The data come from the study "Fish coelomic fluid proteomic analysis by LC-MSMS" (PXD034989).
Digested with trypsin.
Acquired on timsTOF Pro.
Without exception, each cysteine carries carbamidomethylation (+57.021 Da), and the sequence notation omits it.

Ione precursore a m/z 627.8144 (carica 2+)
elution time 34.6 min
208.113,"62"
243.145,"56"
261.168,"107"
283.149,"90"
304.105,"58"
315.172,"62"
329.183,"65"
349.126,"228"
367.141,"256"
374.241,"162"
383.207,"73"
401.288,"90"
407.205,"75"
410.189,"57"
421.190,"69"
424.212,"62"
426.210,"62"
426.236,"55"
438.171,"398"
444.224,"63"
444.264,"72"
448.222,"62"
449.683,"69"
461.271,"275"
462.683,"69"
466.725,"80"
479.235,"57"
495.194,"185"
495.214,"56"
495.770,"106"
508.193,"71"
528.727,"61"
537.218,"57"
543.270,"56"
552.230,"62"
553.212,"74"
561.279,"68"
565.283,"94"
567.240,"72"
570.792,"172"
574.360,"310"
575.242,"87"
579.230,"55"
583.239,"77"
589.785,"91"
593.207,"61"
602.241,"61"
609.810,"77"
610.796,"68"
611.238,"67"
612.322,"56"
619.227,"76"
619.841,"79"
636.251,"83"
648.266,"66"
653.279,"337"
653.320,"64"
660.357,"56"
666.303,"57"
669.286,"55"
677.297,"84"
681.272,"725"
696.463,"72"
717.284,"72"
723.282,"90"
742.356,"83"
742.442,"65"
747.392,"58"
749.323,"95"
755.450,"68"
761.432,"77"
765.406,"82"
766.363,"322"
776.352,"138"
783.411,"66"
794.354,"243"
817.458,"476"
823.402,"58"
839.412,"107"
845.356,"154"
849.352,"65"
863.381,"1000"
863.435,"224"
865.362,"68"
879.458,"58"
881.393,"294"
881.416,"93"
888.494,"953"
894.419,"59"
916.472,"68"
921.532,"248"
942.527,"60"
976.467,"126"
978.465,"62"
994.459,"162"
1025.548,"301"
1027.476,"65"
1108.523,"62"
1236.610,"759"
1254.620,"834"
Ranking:
* NDHAGWLSINK	confident
Modifications: none | Formula: C55H83N17O17 | Intensity explained: 56% | Cleavages seen: 10 of 10 | Measured neutral mass: 1253.614 Da
Peak annotations: 374.241 [y3], 461.271 [y4], 574.360 [y5], 817.458 [y7], 888.494 [y8], 1025.548 [y9], 570.792 [y10^2], 367.141 [b3], 438.171 [b4], 495.194 [b5], 681.272 [b6], 794.354 [b7], 881.393 [b8], 994.459 [b9], 1108.523 [b10], 243.145 [y2-18], 349.126 [b3-18], 776.352 [b7-18], 863.381 [b8-18], 976.467 [b9-18], 653.279 [a6], 766.363 [a7], 1254.620 [precursor], 444.224 [internal-GWLS]